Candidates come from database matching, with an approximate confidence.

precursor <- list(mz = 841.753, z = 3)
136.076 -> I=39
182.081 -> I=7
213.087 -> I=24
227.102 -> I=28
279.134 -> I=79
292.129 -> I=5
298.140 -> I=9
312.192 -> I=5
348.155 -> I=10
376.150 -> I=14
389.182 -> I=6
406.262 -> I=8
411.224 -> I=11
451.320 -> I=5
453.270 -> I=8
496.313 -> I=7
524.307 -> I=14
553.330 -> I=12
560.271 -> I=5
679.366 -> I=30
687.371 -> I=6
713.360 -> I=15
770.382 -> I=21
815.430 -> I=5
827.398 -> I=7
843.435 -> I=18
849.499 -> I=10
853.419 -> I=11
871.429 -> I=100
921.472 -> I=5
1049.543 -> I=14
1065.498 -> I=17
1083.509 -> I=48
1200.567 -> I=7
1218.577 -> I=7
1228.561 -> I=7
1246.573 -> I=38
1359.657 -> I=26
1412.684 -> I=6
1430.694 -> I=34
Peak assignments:
136.076: imm Y
182.081: y1
213.087: int PD
227.102: int PE
279.134: y2
292.129: int YQ
298.140: int APE
376.150: int PDY
389.182: y3-H2O
406.262: b1
411.224: int IAPE
453.270: int PEII
524.307: int PEIIA
553.330: b2
560.271: int PDYIA
687.371: int PEIIAY
713.360: b3
770.382: b4
843.435: a5
853.419: b5-H2O
871.429: b5
1065.498: b7-H2O
1083.509: b7
1218.577: a8
1228.561: b8-H2O
1246.573: b8
1359.657: b9
1412.684: b10-H2O
1430.694: b10
Peptide: (tmtpro)-TFC(cam)GTPDYIAPEIIAYQPY
Match probability: 0.99
Not ruled out: -
Monoisotopic mass: 2522.2364 Da | Matched intensity: 86% | Bonds covered: 11 of 18 | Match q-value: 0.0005

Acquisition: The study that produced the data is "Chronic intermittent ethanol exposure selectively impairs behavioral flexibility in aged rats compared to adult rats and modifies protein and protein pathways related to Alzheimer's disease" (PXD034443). The biological source of the sample is Rattus norvegicus. Experimental condition: material: hippocampus; time: young adult (8 weeks old at start); tmt mix: ethanol gavage and water gavage rats; fraction: 24. The digestion used trypsin. Acquisition was done on Q Exactive HF.